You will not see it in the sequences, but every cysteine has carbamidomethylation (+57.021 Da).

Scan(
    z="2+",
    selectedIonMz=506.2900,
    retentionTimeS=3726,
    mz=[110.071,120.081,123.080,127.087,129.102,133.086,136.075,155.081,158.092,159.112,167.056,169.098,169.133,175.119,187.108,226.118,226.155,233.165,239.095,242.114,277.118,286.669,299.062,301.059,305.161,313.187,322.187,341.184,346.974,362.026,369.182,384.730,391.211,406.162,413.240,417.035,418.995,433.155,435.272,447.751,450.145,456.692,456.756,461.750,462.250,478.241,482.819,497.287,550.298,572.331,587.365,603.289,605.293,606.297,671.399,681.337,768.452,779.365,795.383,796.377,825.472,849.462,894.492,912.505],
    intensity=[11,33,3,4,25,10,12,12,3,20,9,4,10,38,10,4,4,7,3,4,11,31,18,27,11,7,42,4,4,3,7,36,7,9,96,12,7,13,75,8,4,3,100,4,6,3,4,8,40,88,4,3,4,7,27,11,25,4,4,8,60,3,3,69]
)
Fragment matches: {"175.119": "y1", "322.187": "y2", "435.272": "y3", "572.331": "y4", "286.669": "y4^2", "671.399": "y5", "768.452": "y6", "384.730": "y6^2", "825.472": "y7", "413.240": "y7^2", "912.505": "y8", "456.756": "y8^2", "187.108": "b2", "341.184": "b4", "158.092": "y1-NH3", "305.161": "y2-NH3", "894.492": "y8-H2O", "447.751": "y8-H2O^2", "169.098": "b2-H2O", "226.118": "b3-H2O", "159.112": "a2", "313.187": "a4", "497.287": "precursor-H2O^2", "127.087": "internal GP-CO", "155.081": "internal GP", "242.114": "internal SGP", "391.211": "internal GPVH", "110.071": "imm(H)", "120.081": "imm(F)"}
Peptide call: VSGPVHLFR - high, 99%
Explained intensity: 73%
Bond coverage: 8 of 8
Taxon: Homo sapiens

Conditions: Species: Homo sapiens. Acquired with HCD fragmentation.